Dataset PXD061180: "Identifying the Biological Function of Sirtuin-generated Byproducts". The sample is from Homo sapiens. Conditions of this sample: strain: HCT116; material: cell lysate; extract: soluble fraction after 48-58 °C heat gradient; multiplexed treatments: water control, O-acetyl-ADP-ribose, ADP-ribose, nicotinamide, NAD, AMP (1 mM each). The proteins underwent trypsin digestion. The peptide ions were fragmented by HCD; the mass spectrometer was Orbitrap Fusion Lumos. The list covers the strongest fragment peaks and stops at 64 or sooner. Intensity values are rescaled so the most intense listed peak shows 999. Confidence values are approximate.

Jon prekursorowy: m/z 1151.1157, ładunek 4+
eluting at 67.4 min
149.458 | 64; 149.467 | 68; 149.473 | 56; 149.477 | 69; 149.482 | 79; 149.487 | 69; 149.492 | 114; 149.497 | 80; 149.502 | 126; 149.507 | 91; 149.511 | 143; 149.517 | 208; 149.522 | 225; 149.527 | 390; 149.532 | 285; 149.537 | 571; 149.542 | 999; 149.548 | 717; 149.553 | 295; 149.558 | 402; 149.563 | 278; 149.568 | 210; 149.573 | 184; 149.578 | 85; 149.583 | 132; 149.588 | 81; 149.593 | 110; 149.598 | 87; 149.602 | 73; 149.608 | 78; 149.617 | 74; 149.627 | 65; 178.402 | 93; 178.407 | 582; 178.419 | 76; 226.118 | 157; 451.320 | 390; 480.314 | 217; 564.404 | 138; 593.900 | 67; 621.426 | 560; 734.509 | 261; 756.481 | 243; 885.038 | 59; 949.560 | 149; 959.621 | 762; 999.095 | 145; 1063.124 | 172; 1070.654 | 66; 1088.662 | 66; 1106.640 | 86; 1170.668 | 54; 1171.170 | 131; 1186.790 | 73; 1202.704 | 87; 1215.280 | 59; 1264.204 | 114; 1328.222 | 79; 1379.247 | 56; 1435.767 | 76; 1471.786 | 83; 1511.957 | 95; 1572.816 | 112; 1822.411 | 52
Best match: [TMTpro]-RK[TMTpro]PPVPLDWAEVQSQGEETNASDQQNEPQLGLK[TMTpro] [99%]
Mods: a TMTpro tag on the N-terminus, a TMTpro tag on K2 and a TMTpro tag on K33
Chemical formula: C182[13C]21H325N49[15N]6O65
Calculated monoisotopic mass: 4600.4343 Da
Bonds covered: 17 of 32
Protein: SUMO-activating enzyme subunit 2 (UBA2, Q9UBT2)
Protein's organism: Homo sapiens
Order not fixed by the main ion series: R1-V5, P6-D8, W9-A10, G16-E18, T19-N20, A21-Q25, P28-Q29
Interpreted peaks: 451.320 = y1, 480.314 = y6++, 564.404 = y2, 593.900 = b5++, 621.426 = y3, 734.509 = y4, 756.481 = b8++, 885.038 = b10++, 949.560 = b11++, 959.621 = y6, 999.095 = b12++, 1063.124 = b13++, 1070.654 = y7-H2O, 1088.662 = y7, 1106.640 = b14++, 1170.668 = b15++, 1171.170 = b15++ M+1, 1186.790 = b5, 1202.704 = y8, 1328.222 = b18++, 1435.767 = b20++, 1511.957 = b8